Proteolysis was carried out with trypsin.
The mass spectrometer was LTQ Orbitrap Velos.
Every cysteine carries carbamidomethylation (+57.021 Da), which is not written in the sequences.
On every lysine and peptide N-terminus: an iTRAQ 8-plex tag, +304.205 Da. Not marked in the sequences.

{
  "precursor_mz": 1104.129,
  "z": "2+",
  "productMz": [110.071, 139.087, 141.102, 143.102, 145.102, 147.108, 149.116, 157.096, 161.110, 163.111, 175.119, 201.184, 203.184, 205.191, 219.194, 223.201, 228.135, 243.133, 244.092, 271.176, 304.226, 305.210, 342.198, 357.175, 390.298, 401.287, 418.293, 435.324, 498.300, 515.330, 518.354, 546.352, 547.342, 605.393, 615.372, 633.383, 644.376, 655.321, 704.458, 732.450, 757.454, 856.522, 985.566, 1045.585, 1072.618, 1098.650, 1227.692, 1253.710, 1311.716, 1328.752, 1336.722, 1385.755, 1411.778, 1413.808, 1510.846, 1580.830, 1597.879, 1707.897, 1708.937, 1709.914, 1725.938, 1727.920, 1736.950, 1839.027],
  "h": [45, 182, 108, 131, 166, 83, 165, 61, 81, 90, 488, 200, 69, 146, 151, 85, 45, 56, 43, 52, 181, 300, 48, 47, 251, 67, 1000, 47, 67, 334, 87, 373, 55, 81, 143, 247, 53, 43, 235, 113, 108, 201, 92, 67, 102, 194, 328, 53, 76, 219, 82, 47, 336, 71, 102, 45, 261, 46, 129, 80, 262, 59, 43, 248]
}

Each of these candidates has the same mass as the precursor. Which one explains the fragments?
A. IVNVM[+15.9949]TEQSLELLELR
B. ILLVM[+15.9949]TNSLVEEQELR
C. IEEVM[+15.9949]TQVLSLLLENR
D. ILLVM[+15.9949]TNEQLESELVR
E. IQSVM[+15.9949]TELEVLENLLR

IQSVM[+15.9949]TELEVLENLLR, candidate E.

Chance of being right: 0.90
Peaks accounted for: b1 (418.293); y1 (175.119); b2 (546.352); y12-CH4SO (1411.778); y4 (515.330); y10 (1227.692); cleaved tag (305.210); y15-CH4SO (1725.938); y14-CH4SO (1597.879); a1 (390.298); b3 (633.383); a4 (704.458); y11 (1328.752); y7 (856.522); y9 (1098.650); b3-H2O (615.372); b4 (732.450); y6 (757.454); y13-CH4SO (1510.846); y8 (985.566); a2 (518.354); a3 (605.393); y11-NH3 (1311.716); y4-NH3 (498.300); b7-CH4SO (1045.585); y3 (401.287); int EL (243.133); y5 (644.376); y2-NH3 (271.176); int LEN (357.175); int NL (228.135); int EN (244.092)